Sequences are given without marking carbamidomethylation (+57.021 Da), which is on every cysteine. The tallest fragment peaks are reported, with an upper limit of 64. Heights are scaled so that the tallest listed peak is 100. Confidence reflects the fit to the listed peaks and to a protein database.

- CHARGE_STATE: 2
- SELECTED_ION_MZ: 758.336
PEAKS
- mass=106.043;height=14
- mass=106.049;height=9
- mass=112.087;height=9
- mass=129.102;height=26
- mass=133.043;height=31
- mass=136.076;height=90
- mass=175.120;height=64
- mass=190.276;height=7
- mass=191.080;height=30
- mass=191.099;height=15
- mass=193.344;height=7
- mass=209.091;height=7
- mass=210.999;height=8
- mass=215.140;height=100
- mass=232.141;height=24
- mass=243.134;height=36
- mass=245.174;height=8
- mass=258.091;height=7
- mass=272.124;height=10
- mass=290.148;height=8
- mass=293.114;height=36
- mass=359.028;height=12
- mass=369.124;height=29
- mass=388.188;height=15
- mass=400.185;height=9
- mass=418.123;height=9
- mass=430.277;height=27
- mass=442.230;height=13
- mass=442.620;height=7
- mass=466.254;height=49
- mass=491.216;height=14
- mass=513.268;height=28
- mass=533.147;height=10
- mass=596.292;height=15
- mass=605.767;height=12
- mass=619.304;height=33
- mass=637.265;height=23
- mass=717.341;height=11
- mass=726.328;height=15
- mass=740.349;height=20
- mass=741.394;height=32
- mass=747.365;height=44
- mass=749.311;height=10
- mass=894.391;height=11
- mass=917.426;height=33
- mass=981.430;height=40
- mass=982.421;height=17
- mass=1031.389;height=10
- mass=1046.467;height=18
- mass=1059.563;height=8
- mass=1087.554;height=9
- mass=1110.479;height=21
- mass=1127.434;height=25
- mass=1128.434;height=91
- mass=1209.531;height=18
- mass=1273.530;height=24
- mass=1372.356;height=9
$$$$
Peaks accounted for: {"619.30": "y6", "747.37": "y8 +GA", "894.39": "y9 +M[Oxidation]", "981.43": "y10 +S", "491.22": "y10++", "1110.48": "y11 +E", "1273.53": "y12 +Y", "637.27": "y12++", "243.13": "b2 +EI", "129.10": "y1-H2O", "917.43": "y10-CH4SO", "1209.53": "y12-CH4SO", "388.19": "b3-H2O", "215.14": "a2", "136.08": "imm(Y)"}
Top hit: EIYESM[Oxidation]GAGGDKDK
Est. probability: 0.90
Calculated monoisotopic mass: 1514.6559 Da
Bonds covered: 6 of 13
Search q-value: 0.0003
From protein: DUF3039 domain-containing protein (SRIMR7_25500, A0ABY3ZAN3)
Residues: 76-89
Taxon: Streptomyces rimosus
Order taken from the database: E1-I2, G7-A8, G9-K14

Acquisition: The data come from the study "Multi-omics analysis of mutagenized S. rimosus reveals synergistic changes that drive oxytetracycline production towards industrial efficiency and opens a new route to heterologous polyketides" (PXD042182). The biological source of the sample is Streptomyces rimosus subsp. rimosus. Conditions of this sample: material: cells. Proteolysis: trypsin. Acquired on Q Exactive HF. Fragment m/z values are singly charged equivalents where a charge could be assigned, and as recorded otherwise.